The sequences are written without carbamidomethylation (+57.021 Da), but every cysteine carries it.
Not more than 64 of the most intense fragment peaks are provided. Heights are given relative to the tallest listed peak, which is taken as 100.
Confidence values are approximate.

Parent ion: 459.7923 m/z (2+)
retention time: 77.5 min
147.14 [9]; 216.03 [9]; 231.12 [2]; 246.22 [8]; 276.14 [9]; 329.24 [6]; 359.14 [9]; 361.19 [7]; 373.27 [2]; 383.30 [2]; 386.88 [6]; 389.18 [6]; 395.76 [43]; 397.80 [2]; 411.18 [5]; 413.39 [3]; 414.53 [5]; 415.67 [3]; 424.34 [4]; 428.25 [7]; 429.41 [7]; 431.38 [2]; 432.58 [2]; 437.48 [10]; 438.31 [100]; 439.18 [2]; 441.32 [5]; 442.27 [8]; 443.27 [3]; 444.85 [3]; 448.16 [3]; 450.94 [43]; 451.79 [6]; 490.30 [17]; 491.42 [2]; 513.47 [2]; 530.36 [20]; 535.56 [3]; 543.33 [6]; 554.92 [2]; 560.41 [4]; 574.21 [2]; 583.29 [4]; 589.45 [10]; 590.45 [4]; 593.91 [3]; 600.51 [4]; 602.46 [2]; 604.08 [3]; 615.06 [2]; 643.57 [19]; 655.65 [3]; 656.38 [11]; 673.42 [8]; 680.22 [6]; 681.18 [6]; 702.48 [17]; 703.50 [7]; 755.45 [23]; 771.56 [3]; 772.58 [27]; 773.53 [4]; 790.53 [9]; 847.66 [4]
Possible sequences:
1. AGFLK[Carbamyl]LVK, 90%
Modifications: carbamylation on K5
Elemental formula: C44H75N11O10
Monoisotopic mass: 917.5698 Da
Error: +0.2 ppm
Protein: Purine nucleoside phosphorylase 1 (punA, P46354)
Observed mass: 917.570 Da
Order not shown by the fragments: A1-G2
Fragment matches:
395.76 y6(2+)
450.94 precursor-H2O(2+)
772.58 b7
755.45 b7-NH3
530.36 y4
643.57 y5
656.38 b6-NH3
276.14 b3
147.14 y1
790.53 y6
359.14 y3
246.22 y2
673.42 b6
361.19 a4
389.18 b4
543.33 b5-NH3
560.41 b5

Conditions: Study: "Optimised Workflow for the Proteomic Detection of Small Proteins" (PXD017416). Source organism: Bacillus subtilis subsp. subtilis str. 168. enzyme=trypsin. Fragment ions were generated by CID. The fragment scans are low resolution (about ±0.5 m/z).